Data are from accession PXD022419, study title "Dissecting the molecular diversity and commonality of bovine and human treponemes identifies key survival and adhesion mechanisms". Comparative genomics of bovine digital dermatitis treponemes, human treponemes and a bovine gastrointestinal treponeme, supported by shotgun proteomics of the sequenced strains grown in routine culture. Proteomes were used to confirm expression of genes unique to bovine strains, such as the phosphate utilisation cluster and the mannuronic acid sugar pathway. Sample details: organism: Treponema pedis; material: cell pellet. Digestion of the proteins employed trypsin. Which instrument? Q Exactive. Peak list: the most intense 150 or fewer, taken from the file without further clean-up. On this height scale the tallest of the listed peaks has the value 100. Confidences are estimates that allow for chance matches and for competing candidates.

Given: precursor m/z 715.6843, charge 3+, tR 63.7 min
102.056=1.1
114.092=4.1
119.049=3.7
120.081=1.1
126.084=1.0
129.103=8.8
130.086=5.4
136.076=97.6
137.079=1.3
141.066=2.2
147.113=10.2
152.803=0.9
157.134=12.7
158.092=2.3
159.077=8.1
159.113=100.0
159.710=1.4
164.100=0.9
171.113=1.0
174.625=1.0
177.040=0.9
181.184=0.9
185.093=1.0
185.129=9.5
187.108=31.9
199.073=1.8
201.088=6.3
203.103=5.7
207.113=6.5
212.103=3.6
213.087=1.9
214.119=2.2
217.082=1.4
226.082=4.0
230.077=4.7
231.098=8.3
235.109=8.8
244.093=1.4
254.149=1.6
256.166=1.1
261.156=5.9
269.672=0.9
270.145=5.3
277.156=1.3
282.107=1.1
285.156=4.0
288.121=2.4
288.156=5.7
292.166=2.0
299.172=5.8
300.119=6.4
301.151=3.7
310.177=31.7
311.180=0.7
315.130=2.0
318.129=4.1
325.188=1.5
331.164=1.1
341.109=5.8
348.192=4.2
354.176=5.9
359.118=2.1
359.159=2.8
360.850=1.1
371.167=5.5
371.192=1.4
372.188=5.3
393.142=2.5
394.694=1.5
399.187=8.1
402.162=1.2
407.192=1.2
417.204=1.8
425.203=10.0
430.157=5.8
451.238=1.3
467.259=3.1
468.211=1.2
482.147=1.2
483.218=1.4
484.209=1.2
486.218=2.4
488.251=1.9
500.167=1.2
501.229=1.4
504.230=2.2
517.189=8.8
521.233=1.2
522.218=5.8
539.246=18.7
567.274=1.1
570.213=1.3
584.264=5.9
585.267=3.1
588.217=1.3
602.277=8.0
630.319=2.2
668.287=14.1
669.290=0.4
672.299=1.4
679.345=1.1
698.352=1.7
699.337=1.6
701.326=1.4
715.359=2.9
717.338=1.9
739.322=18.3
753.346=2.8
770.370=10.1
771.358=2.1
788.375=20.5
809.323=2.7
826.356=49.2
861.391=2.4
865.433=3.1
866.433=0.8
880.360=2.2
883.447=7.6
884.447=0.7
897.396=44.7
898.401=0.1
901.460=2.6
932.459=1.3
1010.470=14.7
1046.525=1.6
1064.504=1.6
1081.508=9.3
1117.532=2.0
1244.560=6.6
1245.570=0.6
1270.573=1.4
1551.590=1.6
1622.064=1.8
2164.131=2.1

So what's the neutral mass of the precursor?
Taking the proton mass 1.00728 off the m/z and then multiplying by 3 gives 2144.031 Da.

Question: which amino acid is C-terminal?
Lysine, K.

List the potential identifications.
SVTESVNALYALASAENDYK
Estimated confidence: 99%

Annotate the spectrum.
102.056 is E immonium, 129.103 is y1-H2O, 130.086 is y1-NH3, 136.076 is Y immonium, 137.079 is Y immonium M+1, 141.066 is int. AS-H2O, 147.113 is y1, 157.134 is int. AL-CO, 159.077 is int. AS, 159.113 is a2, 185.129 is int. AL, 187.108 is b2, 199.073 is int. ES-H2O, 201.088 is int. AE, 203.103 is int. TE-CO, 207.113 is int. YA-CO, 213.087 is int. TE-H2O, 214.119 is int. VN, 217.082 is int. ES, 226.082 is int. EN-H2O, 230.077 is int. ND, 231.098 is int. TE, 235.109 is int. YA, 244.093 is int. EN, 256.166 is int. ALA, 270.145 is b3-H2O, 277.156 is int. LY, 285.156 is int. VNA, 288.121 is int. SAE, 288.156 is b3, 292.166 is y2-H2O, 299.172 is int. NAL, 300.119 is int. TES-H2O, 301.151 is int. SVN, 310.177 is y2, 311.180 is y2 M+1, 315.130 is int. AEN, 318.129 is int. TES, 341.109 is int. END-H2O, 348.192 is int. ALY, 359.118 is int. END, 359.159 is int. ASAE, 372.188 is int. SVNA, 393.142 is int. NDY, 399.187 is b4-H2O, 402.162 is int. SAEN, 407.192 is y3-H2O, 417.204 is b4, 425.203 is y3, 430.157 is int. AEND, 486.218 is b5-H2O, 504.230 is b5, 521.233 is y4-H2O, 522.218 is y4-NH3, 539.246 is y4, 668.287 is y5, 669.290 is y5 M+1, 679.345 is y12++, 699.337 is b7-H2O, 717.338 is b7, 739.322 is y6, 770.370 is b8-H2O, 771.358 is b8-NH3, 788.375 is b8, 809.323 is y7-NH3, 826.356 is y7, 880.360 is y8-NH3, 883.447 is b9-H2O, 884.447 is b9-H2O M+1, 897.396 is y8, 898.401 is y8 M+1, 901.460 is b9, 1010.470 is y9, 1046.525 is b10-H2O, 1064.504 is y10-NH3, 1081.508 is y10, 1244.560 is y11, 1245.570 is y11 M+1

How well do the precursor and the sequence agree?
+1.7 ppm, based on a calculated m/z of 715.6831.